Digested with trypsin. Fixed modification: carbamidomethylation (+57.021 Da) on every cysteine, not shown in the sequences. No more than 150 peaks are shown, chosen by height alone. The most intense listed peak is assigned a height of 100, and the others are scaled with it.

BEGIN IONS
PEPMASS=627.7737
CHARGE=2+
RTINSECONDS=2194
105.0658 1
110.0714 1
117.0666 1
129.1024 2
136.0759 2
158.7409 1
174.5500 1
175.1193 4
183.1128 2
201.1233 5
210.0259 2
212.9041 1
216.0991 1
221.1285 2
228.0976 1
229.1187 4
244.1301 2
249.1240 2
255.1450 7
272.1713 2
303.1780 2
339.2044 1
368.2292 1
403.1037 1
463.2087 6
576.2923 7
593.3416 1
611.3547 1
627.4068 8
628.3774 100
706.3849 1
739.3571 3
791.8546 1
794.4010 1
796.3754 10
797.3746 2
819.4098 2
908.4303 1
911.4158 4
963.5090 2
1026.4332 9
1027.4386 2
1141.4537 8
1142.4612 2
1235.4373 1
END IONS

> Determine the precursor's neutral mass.
Applying (m/z − 1.00728) × 2 yields 1253.533 Da.

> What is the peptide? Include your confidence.
IDDDGYLCQR (confident, 99%)

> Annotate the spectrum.
136.08 imm. Y
175.12 y1
201.12 a2
229.12 b2
303.18 y2
463.21 y3
576.29 y4
739.36 y5
796.38 y6
797.37 y6 M+1
1026.43 y8
1027.44 y8 M+1
1141.45 y9
1142.46 y9 M+1